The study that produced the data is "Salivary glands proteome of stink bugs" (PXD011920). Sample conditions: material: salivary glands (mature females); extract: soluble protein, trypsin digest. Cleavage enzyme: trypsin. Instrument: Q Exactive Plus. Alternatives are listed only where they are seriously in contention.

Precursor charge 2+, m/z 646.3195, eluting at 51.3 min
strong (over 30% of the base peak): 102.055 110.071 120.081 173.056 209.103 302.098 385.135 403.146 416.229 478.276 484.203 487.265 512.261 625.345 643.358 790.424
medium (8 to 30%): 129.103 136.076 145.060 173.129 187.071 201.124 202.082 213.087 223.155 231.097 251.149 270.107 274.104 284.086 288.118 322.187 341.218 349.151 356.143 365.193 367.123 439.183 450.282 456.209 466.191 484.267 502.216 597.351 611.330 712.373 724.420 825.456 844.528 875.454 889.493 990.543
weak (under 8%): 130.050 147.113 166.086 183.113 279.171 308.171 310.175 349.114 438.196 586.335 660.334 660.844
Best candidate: DGETVFGVAHIF
Confidence: 99%
Formula: C60H86N14O18
Measured neutral mass: 1290.624 Da
Specificity: one end was not made by the enzyme
Explained peaks: {"imm E": 102.055, "imm H": 110.071, "imm F": 120.081, "a_2": 145.060, "y_1": 166.086, "b_2": 173.056, "int TV-CO": 173.129, "int TV-H2O": 183.113, "int GE": 187.071, "int TV": 201.124, "int AH": 209.103, "int ET-H2O": 213.087, "int HI-CO": 223.155, "int ET": 231.097, "int HI": 251.149, "int GET-H2O": 270.107, "a_3": 274.104, "y_2": 279.171, "b_3-H2O": 284.086, "int GET": 288.118, "b_3": 302.098, "int VAH": 308.171, "int AHI": 322.187, "int GVAH": 365.193, "b_4-H2O": 385.135, "b_4": 403.146, "y_3": 416.229, "b_5-H2O": 484.203, "y_4": 487.265, "b_5": 502.216, "y_5": 586.335, "y_6": 643.358, "y_7": 790.424, "y_8": 889.493, "y_9": 990.543}